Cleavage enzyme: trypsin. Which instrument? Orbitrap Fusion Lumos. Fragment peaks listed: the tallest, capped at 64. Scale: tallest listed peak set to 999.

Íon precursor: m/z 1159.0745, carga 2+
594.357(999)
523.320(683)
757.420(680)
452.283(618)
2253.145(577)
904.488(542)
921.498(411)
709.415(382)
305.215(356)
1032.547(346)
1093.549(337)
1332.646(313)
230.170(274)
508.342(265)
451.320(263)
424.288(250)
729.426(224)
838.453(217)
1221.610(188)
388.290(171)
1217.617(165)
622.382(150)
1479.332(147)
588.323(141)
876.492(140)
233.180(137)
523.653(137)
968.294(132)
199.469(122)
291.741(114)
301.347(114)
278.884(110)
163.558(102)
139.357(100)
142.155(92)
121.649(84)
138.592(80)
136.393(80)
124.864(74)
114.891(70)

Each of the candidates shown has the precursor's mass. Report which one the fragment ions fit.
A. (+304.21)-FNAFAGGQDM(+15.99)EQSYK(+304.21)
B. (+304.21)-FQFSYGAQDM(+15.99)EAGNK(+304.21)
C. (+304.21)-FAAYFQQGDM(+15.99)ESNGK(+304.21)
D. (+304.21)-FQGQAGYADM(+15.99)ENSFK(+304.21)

C, which is (+304.21)-FAAYFQQGDM(+15.99)ESNGK(+304.21). The counts of b and y ions that match are 2 for A, 3 for B, 13 for C and 2 for D.

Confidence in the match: 0.99
Labelled peaks: 305.22 is whole tag, 424.29 is a1, 451.32 is y1, 452.28 is b1, 508.34 is y2, 523.32 is b2, 594.36 is b3, 622.38 is y3, 709.42 is y4, 729.43 is a4, 757.42 is b4, 838.45 is y5, 876.49 is a5, 904.49 is b5, 921.50 is y6-CH4SO, 1032.55 is b6, 1093.55 is y8-CH4SO, 1217.62 is b8, 1221.61 is y9-CH4SO, 1332.65 is b9